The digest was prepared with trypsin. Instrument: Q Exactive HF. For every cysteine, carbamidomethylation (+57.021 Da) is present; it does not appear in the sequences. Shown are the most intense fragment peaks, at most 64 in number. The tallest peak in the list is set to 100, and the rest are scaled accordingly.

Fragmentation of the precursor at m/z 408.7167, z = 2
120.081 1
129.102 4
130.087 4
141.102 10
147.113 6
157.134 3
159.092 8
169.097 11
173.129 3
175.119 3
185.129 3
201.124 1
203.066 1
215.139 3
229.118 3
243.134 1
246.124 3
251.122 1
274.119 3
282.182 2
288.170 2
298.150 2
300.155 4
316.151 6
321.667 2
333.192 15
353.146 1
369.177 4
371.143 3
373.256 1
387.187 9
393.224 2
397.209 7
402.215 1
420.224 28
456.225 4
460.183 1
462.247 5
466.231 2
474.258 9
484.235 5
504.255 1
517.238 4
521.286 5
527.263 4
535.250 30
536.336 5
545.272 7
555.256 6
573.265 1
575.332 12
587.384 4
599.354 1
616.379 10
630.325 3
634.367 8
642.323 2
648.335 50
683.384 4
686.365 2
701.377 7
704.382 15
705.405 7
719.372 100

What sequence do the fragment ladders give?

For the precursor at m/z 408.7167 in charge state 2+, the neutral mass is 815.419 Da.

y ions: C-terminus first, starting mass water plus a proton (19.018):
y1 147.113: +128.095 = K
y2 333.192: +186.079 = W
y3 420.224: +87.032 = S
y4 535.250: +115.026 = D
y5 648.335: +113.085 = L/I
y6 719.372: +71.037 = A
What remains between the final y ion and the whole peptide (MH+)? 97.05 = P

With a proton (1.007) as the starting point, the b ladder from the N-terminus reads:
b2 169.097: +168.090 = perhaps A + P (order unknown)
b3 282.182: +113.085 = L/I
b4 397.209: +115.027 = D
b5 484.235: +87.026 = S
Interval from the last b ion to the full peptide (MH+ less H2O): 314.18 = perhaps K + W (order unknown)

The spectrum matches PAIDSWK, whose calculated mass is 815.418 Da. The masses do not tell L from I, so that choice is not read from the ladders.

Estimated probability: 0.99
Peak assignments: 719.372 is y6; 648.335 is y5; 535.250 is y4; 420.224 is y3; 333.192 is y2; 169.097 is b2; 141.102 is a2; 387.187 is AIDS internal; 159.092 is imm(W); 397.209 is b4; 147.113 is y1; 316.151 is IDS internal; 484.235 is b5; 129.102 is y1-H2O; 130.087 is y1-NH3; 300.155 is AID internal; 517.238 is y4-H2O; 274.119 is SW internal; 185.129 is AI internal; 229.118 is ID internal; 246.124 is SW-CO internal; 630.325 is y5-H2O; 157.134 is AI-CO internal; 466.231 is b5-H2O; 282.182 is b3; 201.124 is ID-CO internal; 203.066 is DS internal; 402.215 is y3-H2O